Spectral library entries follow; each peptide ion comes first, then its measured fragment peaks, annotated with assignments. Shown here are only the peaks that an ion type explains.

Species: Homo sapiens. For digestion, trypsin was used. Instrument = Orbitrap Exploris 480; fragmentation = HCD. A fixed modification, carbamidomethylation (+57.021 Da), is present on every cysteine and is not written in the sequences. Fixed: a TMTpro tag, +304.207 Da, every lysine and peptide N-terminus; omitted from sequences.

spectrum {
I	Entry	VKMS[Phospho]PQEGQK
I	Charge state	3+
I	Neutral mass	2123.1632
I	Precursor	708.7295
305.215	48 [intact tag];
376.288	21 [a1];
404.283	30 [b1];
418.796	18 [b2^2];
451.320	66 [y1];
484.318	16 [b3^2];
518.827	100 [b4-98^2];
579.380	13 [y2];
631.386	13 [b6-98^2];
636.401	66 [y3];
676.069	67 [parent-98^3];
695.905	14 [b7-98^2];
747.432	10 [y4-18];
765.444	30 [y4];
788.446	8 [b9-98^2];
836.587	10 [b2];
893.509	11 [y5];
967.629	8 [b3];
972.552	8 [y6-18];
990.555	69 [y6];
1036.648	18 [b4-98];
1059.579	13 [y7-98];
1190.613	11 [y8-98]
}
Conf.: 0.99

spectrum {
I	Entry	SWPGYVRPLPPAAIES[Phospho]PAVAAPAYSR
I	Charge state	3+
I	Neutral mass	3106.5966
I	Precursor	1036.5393
136.076	11 [imm. Y];
141.103	9 [int(PA-28)];
155.082	7 [int(PG)];
169.098	13 [int(PA)];
175.119	21 [y1];
305.215	21 [intact tag];
337.188	10 [int(PPAA)];
392.247	31 [b1];
550.332	14 [a2];
575.821	16 [b7^2];
576.274	15 [y5-17];
578.327	20 [b2];
593.304	29 [y5];
664.341	16 [y6];
680.891	14 [b9^2];
732.400	9 [b4];
735.378	38 [y7];
813.463	14 [b12^2];
825.439	14 [y17-98^2];
834.445	17 [y8];
848.978	27 [b13^2];
905.523	19 [b14^2];
970.043	12 [b15^2];
994.536	9 [b6];
995.537	9 [b6+i];
1002.536	93 [y10];
1003.880	100 [parent-98^3];
1071.561	13 [y11-98];
1173.656	9 [b20-98^2];
1200.608	13 [y12-98];
1216.663	25 [y24-98^2];
1309.696	11 [y25-98^2];
1649.864	15 [y17-98];
1860.009	9 [y19-98]
}
Conf.: 0.99

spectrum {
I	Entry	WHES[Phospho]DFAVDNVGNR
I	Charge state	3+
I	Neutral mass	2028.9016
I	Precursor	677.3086
110.071	93 [imm. H];
112.087	13 [imm. R-17];
120.081	36 [imm. F];
159.092	10 [imm. W];
175.119	33 [y1];
267.109	12 [int(HE)];
305.215	50 [intact tag];
314.680	29 [b2^2];
346.184	13 [y3];
379.202	21 [b3^2];
413.712	22 [b4-98^2];
463.300	17 [a1];
471.226	100 [b5-98^2];
520.214	31 [b5^2];
544.759	30 [b6-98^2];
559.295	62 [y5];
580.275	13 [b7-98^2];
593.750	12 [b6^2];
600.358	13 [a2];
628.352	31 [b2];
674.320	57 [y6];
773.389	55 [y7];
844.426	50 [y8];
991.498	30 [y9];
1175.546	16 [y11-98];
1304.590	10 [y12-98];
1305.597	11 [y12-98+i]
}
Conf.: 0.99

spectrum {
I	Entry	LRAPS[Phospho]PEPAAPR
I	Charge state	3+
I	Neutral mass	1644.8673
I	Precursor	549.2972
112.087	9 [imm. R-17];
175.119	19 [y1];
227.103	6 [int(PE)];
240.135	7 [int(PAA)];
255.146	33 [y2-17];
256.153	7 [y5^2];
272.172	13 [y2];
287.704	23 [b2^2];
305.215	20 [intact tag];
323.223	10 [b3^2];
326.182	7 [y3-17];
343.209	6 [y3];
371.749	10 [b4^2];
406.260	100 [b5-98^2];
418.301	6 [b1];
494.274	8 [y5-17];
511.299	100 [y5];
516.638	81 [parent-98^3];
519.307	12 [b7-98^2];
557.373	14 [b2-17];
568.294	9 [b7^2];
603.353	15 [b9-98^2];
622.332	6 [y6-18];
628.411	22 [b3-17];
638.870	12 [b10-98^2];
737.395	95 [y7];
806.417	9 [y8-98];
903.470	30 [y9-98];
974.507	10 [y10-98]
}
Conf.: 0.99